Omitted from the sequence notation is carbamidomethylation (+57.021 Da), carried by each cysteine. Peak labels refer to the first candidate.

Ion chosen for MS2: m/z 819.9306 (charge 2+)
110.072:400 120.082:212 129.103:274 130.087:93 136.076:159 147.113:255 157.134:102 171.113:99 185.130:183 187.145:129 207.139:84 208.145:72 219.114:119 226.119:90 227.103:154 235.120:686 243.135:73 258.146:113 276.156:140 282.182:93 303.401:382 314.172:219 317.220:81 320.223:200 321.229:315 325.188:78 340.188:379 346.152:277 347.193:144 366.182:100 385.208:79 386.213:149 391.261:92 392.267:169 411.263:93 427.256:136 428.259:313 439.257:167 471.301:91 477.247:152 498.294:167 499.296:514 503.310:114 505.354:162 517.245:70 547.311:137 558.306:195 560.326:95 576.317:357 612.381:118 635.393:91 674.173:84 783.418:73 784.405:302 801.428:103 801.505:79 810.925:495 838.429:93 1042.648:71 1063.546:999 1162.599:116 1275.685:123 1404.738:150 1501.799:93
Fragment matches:
110.07: imm. H
129.10: y1-H2O
130.09: y1-NH3
136.08: imm. Y
147.11: y1
157.13: internal LA-CO
185.13: internal LA
226.12: internal PQ
227.10: internal PE
235.12: b2
243.14: internal EL
258.15: y2-H2O
276.16: y2
314.17: internal LAE
325.19: internal VPQ
340.19: internal PEL
346.15: b3-H2O
347.19: y3
439.26: internal PELV
477.25: b4
517.25: internal PQYQ
547.31: y5
558.31: b5-H2O
576.32: b5
783.42: b7-H2O
784.41: b7-NH3
801.43: b7
810.93: prec-H2O++
838.43: y7
1063.55: y9
1275.69: y11
1404.74: y12
1501.80: y13
Possible sequences:
1. HPELVPQYQSLAEK | 0.99
Modified residues: none | Elemental formula: C74H115N19O23 | Mass error: +3.2 ppm | Protein: Leucine-rich PPR motif-containing protein, mitochondrial (bsf, Q9VJ86)

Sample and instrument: Species: Drosophila melanogaster. Protease for the digest: trypsin. Precursor fragmentation: HCD.